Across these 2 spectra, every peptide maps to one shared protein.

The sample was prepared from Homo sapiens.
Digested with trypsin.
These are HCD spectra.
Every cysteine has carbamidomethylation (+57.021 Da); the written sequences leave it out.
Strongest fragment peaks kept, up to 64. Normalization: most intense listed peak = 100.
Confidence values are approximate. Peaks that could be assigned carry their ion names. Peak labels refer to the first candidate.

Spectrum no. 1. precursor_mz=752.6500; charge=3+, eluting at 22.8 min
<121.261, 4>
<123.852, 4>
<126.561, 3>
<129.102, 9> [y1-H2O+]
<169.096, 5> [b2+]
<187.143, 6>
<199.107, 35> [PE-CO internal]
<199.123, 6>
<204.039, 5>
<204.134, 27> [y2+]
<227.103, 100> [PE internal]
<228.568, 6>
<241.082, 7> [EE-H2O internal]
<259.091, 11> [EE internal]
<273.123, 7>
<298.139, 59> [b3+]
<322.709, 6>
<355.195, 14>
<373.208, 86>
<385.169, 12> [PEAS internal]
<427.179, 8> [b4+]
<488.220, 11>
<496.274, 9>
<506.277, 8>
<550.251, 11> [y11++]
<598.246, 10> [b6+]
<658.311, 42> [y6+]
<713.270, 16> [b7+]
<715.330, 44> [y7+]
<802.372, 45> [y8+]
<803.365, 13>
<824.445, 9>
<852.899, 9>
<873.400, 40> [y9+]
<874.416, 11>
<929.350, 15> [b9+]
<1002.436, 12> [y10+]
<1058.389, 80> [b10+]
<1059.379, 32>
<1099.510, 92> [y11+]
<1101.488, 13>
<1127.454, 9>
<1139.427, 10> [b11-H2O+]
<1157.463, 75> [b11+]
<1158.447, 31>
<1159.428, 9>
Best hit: PAEEGNDSEEVPEASGPQNDGK [highly likely, 90%]

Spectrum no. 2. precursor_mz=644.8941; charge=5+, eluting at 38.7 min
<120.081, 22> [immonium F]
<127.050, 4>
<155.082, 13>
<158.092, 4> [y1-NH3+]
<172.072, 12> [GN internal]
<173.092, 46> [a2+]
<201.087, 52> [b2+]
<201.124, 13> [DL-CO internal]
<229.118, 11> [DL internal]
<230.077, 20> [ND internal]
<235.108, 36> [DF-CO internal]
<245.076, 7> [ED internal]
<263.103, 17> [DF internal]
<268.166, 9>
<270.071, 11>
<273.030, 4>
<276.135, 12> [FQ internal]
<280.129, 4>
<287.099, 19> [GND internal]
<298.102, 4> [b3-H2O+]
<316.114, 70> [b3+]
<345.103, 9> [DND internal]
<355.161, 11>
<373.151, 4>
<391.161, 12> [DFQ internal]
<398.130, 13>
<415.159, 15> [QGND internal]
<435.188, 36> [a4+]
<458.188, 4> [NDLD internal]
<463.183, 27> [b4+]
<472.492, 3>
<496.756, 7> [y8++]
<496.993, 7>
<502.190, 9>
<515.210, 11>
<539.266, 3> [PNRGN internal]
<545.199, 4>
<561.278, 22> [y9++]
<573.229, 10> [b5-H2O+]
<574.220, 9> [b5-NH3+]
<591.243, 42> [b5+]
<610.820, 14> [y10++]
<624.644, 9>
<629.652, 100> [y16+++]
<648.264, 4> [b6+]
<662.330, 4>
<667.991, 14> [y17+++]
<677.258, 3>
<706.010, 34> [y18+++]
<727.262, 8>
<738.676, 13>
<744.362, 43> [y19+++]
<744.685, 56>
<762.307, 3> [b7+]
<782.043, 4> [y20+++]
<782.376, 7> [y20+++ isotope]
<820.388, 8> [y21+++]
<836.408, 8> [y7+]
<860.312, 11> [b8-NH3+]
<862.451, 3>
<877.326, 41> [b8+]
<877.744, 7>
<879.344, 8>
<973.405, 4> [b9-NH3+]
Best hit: AEDFQGNDLDNDPNRGNQVERPQMTFGR [almost certain, 99%]

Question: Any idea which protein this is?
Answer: Protein SSX2 (SSX2, Q16385).

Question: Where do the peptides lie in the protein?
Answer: AEDFQGNDLDNDPNRGNQVERPQMTFGR (76-103), PAEEGNDSEEVPEASGPQNDGK (116-137).

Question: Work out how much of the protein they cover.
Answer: In residues: 50 of 188, or 27%.